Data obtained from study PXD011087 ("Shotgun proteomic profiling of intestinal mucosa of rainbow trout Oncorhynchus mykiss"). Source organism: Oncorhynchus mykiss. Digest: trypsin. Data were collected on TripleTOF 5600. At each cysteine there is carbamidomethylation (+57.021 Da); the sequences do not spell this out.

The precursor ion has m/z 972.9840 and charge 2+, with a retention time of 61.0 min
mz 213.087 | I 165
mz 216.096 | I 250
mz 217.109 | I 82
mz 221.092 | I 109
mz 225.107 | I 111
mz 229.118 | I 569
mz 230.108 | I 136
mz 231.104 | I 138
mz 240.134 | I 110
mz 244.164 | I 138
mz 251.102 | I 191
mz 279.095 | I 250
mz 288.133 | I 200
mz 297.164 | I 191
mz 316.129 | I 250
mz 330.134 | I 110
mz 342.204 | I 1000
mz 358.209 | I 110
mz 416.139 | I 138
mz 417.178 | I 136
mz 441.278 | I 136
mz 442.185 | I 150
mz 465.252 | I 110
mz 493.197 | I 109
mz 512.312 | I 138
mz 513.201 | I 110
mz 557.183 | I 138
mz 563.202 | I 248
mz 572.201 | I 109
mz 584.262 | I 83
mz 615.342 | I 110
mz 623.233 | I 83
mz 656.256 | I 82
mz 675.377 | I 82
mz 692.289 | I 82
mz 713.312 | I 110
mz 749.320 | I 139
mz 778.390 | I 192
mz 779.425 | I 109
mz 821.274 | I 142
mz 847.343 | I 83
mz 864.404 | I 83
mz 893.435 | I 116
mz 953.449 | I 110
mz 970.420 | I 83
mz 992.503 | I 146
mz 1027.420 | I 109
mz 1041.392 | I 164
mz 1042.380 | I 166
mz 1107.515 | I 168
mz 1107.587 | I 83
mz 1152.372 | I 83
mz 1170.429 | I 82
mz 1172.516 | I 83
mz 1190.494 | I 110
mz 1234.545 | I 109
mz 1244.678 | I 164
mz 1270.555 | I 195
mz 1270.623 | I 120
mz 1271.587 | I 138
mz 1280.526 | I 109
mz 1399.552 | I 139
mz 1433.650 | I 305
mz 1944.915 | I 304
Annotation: {"y2": 244.164, "y3": 358.209, "y5": 615.342, "y7": 893.435, "y8": 992.503, "y9": 1107.515, "y11": 1433.650, "b2": 229.118, "b3": 342.204, "b4": 441.278, "b5": 512.312, "b6": 675.377, "b8": 953.449, "AYYD internal": 513.201}
Leading candidate: DLLVAYYDVDYEKNPK
How sure: 0.99
PTMs: none
Formula: C90H133N19O29
Theoretical neutral mass: 1943.9517 Da
Error: +0.9 ppm
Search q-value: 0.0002
Precursor neutral mass: 1943.953 Da